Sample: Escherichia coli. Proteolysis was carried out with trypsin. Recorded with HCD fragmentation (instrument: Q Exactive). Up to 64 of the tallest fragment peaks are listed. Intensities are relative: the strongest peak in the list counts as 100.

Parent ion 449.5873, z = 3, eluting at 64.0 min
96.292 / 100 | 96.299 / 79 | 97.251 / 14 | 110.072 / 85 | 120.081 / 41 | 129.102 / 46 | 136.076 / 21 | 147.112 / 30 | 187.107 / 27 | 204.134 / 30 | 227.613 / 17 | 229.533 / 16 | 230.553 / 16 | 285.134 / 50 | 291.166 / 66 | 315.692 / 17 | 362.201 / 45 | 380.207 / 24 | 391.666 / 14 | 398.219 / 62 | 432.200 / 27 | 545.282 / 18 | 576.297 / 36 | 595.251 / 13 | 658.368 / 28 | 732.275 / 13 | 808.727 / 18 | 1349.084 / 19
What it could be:
#1 LFHFILDVASGK	near certain
Mods: none; Chemical formula: C65H99N15O16; Calculated monoisotopic mass: 1345.7394 Da; Precursor mass error: +0.5 ppm; Share of listed intensity explained: 63%; Bonds covered: 8 of 11; Neutral mass: 1345.740 Da
Marked peaks:
y1: 147.112
y2: 204.134
y3: 291.166
y4: 362.201
y6: 576.297
b3: 398.219
b4: 545.282
b5: 658.368
y1-H2O: 129.102
y2-NH3: 187.107
b3-H2O: 380.207
internal-FH: 285.134
internal-FHF: 432.200
imm. H: 110.072
imm. F: 120.081